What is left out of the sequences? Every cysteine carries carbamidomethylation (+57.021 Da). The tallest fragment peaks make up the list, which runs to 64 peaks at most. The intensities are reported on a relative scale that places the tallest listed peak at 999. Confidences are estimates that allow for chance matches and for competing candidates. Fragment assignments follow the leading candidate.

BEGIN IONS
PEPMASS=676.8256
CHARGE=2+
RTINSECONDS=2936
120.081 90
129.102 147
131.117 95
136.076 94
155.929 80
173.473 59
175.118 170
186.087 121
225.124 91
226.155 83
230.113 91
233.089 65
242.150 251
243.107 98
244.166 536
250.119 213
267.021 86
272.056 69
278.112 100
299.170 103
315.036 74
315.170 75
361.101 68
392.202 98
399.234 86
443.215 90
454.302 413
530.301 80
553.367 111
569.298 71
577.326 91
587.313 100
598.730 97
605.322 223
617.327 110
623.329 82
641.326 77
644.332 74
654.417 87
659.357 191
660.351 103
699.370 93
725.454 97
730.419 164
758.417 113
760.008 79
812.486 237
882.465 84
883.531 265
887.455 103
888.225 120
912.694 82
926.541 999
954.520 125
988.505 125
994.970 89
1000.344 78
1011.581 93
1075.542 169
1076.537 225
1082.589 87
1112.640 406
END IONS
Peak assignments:
mz,ion
136.076,imm(Y)
175.118,y1
250.119,a2
278.112,b2
530.301,y5
641.326,y6-H2O
659.357,y6
758.417,y7
887.455,y8
988.505,y9
1075.542,y10
1076.537,y10 M+1
What it could be: {"NYSTEVEAAVNR": "confident, 99%"}
Theoretical neutral mass: 1351.6368 Da; Error: -0.1 ppm; Explained intensity: 19%; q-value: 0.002; Precursor neutral mass: 1351.637 Da; Specificity: one end was not made by the enzyme; Residues the ladder does not order: N1-Y2, A8-N11

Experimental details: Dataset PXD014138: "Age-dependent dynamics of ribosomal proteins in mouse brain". The sample derives from Mus musculus. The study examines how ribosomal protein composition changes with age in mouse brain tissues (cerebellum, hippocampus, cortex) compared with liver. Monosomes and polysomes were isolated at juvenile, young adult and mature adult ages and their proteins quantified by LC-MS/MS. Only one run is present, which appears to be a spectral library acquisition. Recorded for this sample: strain: CD-1 IGS. Enzymatic digestion was performed using trypsin. For these measurements the instrument was Orbitrap Fusion.